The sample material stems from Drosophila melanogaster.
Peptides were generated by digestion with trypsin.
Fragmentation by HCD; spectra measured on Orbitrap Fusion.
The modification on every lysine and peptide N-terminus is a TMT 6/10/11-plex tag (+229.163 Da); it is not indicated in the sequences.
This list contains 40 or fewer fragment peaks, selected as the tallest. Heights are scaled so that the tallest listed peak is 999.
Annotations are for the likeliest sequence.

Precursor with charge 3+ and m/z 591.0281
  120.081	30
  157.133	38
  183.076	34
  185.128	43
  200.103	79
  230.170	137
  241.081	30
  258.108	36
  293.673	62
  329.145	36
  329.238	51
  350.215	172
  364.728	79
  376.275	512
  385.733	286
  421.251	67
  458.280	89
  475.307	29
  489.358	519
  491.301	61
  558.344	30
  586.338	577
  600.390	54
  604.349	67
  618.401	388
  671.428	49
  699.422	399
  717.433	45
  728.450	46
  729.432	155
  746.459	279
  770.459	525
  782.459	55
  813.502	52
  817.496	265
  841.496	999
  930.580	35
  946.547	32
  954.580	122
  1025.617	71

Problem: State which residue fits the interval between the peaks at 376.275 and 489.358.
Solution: The separation is 113.083, consistent with leucine or isoleucine (L/I) at residue mass 113.084.

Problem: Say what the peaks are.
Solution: b6 at 841.496, b3 at 586.338, b5 at 770.459, y2 at 489.358, y1 at 376.275, b4 at 699.422, y3 at 618.401, y4 at 746.459, y5 at 817.496, y4-NH3 at 729.432, tag ion at 230.170, b7 at 954.580, b2 at 458.280, int AQ at 200.103, y4-H2O++ at 364.728, b8 at 1025.617, y3-H2O at 600.390, a6 at 813.502, b1 at 329.238, a4 at 671.428, y4-H2O at 728.450, int IA at 185.128, int IA-CO at 157.133, int EQ at 258.108, int AQE at 329.145, y6 at 930.580, a3 at 558.344

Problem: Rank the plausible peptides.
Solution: VEQIAAIAQELK [near certain, 99%]

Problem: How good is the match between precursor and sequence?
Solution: Calc. m/z 591.0292, error -1.8 ppm.

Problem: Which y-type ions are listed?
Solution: y1, y2, y3, y4, y5 and y6.